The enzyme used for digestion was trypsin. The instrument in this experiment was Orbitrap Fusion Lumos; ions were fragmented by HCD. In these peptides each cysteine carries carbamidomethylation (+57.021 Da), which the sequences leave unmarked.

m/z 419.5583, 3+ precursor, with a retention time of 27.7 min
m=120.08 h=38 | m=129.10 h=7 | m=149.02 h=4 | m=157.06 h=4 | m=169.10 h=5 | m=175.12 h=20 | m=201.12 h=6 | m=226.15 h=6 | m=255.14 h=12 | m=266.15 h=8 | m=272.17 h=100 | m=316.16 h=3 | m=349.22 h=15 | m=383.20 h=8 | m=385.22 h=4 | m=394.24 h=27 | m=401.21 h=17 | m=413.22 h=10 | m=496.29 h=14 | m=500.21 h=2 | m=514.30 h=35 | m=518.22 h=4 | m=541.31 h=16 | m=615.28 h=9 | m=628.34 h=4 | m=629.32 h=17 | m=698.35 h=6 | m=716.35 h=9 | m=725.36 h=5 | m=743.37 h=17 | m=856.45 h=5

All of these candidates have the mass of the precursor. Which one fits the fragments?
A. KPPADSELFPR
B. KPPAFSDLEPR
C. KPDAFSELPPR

Best fit: B

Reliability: 0.99
Labelled peaks: 120.08 imm(F), 169.10 internal PA, 175.12 y1, 226.15 b2, 255.14 y2-NH3, 266.15 internal PPA, 272.17 y2, 316.16 internal PAF, 383.20 y3-H2O, 394.24 b4, 401.21 y3, 413.22 internal PPAF, 496.29 y4-H2O, 514.30 y4, 518.22 internal PAFSD, 541.31 b5, 615.28 internal PPAFSD, 628.34 b6, 629.32 y5, 698.35 y6-H2O, 716.35 y6, 725.36 b7-H2O, 743.37 b7, 856.45 b8